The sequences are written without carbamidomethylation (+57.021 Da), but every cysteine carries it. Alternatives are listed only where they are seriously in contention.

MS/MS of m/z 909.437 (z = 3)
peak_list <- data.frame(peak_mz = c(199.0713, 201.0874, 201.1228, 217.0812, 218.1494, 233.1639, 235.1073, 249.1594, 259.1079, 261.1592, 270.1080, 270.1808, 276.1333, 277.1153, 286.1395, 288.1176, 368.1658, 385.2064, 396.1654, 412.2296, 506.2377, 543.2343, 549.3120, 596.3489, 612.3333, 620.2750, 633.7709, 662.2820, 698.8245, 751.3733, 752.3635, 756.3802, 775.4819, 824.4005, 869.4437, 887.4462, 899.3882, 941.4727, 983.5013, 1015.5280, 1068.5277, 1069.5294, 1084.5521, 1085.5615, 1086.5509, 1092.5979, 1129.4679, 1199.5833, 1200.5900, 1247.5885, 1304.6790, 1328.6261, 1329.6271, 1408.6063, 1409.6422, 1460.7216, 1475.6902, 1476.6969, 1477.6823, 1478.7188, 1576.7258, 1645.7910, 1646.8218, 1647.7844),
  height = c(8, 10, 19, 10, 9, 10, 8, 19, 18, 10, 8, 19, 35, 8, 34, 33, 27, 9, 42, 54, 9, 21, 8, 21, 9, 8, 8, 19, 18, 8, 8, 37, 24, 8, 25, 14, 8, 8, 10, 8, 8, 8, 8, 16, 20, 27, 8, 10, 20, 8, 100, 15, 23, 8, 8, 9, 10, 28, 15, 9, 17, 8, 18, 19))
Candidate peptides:
1) [Gln->pyro-Glu]-QFHFTSWPDHGVPDTTDLLINFR (90%)
Matched intensity: 29% | Cleavages seen: 10 of 22 | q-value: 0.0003 | Organism: Homo sapiens | Stretches of unproven order: Q1-F2, T5-D9, P13-D14, T15-D17, I20-R23
Fragment annotation:
| m/z | ion |
|---|---|
| 549.31 | y4 |
| 775.48 | y6 |
| 1092.60 | y9 |
| 1304.68 | y11 |
| 259.11 | b2 |
| 396.17 | b3 |
| 543.23 | b4 |
| 1129.47 | b9 |
| 633.77 | b10²⁺ |
| 662.28 | b11²⁺ |
| 899.39 | b7-H2O |
| 368.17 | a3 |
| 506.24 | int(PDHGV) |

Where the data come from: The sample was taken from Homo sapiens. Experimental condition: strain: SW1710; material: cultured cells; genotype: HDAC5 overexpression (lentiviral); health: urothelial carcinoma; medium: DMEM GlutaMAX with 10% fetal calf serum. Digested with trypsin. For these measurements the instrument was Q Exactive and fragmentation was done by HCD.